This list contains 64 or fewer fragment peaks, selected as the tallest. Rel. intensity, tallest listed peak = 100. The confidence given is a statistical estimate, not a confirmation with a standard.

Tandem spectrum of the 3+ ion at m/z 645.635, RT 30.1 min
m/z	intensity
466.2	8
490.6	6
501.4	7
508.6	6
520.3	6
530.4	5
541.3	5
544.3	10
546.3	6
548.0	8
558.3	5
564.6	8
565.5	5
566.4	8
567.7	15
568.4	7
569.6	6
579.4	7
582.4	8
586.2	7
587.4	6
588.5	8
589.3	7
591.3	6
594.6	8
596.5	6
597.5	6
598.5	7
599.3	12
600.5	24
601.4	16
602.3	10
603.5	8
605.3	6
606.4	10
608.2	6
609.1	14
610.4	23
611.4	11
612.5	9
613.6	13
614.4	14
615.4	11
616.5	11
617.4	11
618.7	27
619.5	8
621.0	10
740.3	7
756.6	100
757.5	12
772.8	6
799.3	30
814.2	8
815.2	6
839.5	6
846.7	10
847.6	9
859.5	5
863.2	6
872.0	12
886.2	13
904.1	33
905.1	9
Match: KDM(ox)TNLSNEEQYYRK (secure)
Modifications: oxidation on M3
Formula: C81H127N23O30S
Calculated mass: 1933.8840 Da
Cleavages seen: 5 of 14
Species: Trypanosoma cruzi
Measured neutral mass: 1933.883 Da
What each peak is: 904.1 y14^2+, 609.1 y9^2+, 846.7 y13^2+, 606.4 b5, 466.2 y3

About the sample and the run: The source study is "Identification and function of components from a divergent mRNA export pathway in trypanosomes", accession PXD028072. In terms of species, the sample is from Trypanosoma cruzi Dm28c. Recorded for this sample: strain: Dm28c; genotype: wild type. Digestion was done with trypsin. Instrument | LTQ Orbitrap XL ETD. Fragment masses are of low resolution, good to about 0.5 m/z.